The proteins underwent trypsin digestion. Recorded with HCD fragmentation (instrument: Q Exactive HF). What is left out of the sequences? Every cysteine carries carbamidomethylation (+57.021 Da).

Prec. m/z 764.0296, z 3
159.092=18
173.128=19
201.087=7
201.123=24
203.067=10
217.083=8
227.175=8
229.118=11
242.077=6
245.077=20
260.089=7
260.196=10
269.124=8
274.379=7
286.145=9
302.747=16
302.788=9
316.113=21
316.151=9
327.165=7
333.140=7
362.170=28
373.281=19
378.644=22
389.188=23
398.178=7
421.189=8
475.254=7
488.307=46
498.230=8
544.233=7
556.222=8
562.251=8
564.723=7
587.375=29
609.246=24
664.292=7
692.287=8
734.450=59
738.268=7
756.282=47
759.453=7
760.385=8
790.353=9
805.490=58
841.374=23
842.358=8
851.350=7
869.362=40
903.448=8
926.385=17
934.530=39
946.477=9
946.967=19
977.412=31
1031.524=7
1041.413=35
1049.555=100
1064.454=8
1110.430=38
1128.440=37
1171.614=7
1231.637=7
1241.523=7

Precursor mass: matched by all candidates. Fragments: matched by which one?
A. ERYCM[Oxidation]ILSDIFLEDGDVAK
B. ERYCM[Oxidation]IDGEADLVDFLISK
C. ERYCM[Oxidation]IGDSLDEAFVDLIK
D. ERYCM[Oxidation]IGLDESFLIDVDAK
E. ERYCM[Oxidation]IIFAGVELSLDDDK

Which one? C, ERYCM[Oxidation]IGDSLDEAFVDLIK.

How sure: firm, 99%
Annotation: 260.20 y2, 373.28 y3, 488.31 y4, 587.38 y5, 734.45 y6, 805.49 y7, 934.53 y8, 1049.56 y9, 609.25 b4, 756.28 b5, 378.64 b5++, 869.36 b6, 926.39 b7, 1041.41 b8, 1128.44 b9, 564.72 b9++, 1241.52 b10, 269.12 b2-NH3, 692.29 b5-CH4SO, 738.27 b5-H2O, 851.35 b6-H2O, 977.41 b8-CH4SO, 1110.43 b9-H2O, 556.22 b9-NH3++, 841.37 a6, 173.13 internal SL-CO, 201.09 internal EA, 201.12 internal SL, 203.07 internal DS, 217.08 internal DE-CO, 227.18 internal LI, 229.12 internal LD, 242.08 internal GDS-H2O, 245.08 internal DE, 260.09 internal GDS, 316.11 internal DEA, 316.15 internal DSL, 362.17 internal FVD, 475.25 internal FVDL